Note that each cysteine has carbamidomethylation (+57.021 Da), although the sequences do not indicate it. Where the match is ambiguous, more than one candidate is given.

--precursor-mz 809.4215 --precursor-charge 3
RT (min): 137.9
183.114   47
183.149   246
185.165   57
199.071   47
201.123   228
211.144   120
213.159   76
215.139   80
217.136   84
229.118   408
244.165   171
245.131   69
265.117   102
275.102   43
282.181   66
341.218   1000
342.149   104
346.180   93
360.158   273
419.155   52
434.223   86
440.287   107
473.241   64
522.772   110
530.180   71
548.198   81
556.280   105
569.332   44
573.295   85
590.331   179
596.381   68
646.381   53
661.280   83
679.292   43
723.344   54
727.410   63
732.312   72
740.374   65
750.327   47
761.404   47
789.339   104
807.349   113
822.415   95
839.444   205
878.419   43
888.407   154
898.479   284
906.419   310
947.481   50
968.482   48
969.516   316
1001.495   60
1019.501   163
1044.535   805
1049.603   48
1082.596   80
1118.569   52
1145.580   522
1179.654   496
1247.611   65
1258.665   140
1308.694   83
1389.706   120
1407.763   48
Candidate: EYGSEIAGVIVEPIAGNMGVVPPK
Confidence in the match: 0.90
Molecular formula: C109H176N26O34S | Theoretical neutral mass: 2425.2563 Da | Precursor mass error: -5.6 ppm | Share of listed intensity explained: 61% | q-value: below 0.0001 | Precursor neutral mass: 2425.243 Da | Residues whose order the peaks leave open: E1-I6, G16-N17, G19-V20, P23-K24
Peak identities:
341.218	y3
1179.654	y12
229.118	int. VE
969.516	y10
906.419	b9
898.479	y9
183.149	int. PI-28
201.123	int. VE-28
590.331	y12^2+
244.165	y2
1019.501	b10
888.407	b9-18
211.144	int. PI
807.349	b8
440.287	y4
789.339	b8-18
265.117	a2
661.280	b6-18
1308.694	y13
548.198	b5-18
1082.596	y11
213.159	int. VI
732.312	b7-18
596.381	y6
282.181	int. PIA
1247.611	b12
727.410	y7
1001.495	b10-18
185.165	int. VI-28
1118.569	b11
419.155	b4-18
1407.763	y14
750.327	b7
878.419	a9
679.292	b6
275.102	b2-18

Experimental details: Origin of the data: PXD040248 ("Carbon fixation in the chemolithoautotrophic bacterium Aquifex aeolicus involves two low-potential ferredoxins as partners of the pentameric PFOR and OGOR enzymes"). The sample originates from Aquifex aeolicus. Sample details: strain: VF5; material: cells; medium: SME mineral medium with thiosulfate under H2/CO2; time: late exponential phase; extract: total protein extract (5% SDS), S-Trap digestion. Protease: trypsin. Spectra were acquired by HCD fragmentation; the instrument was Q Exactive.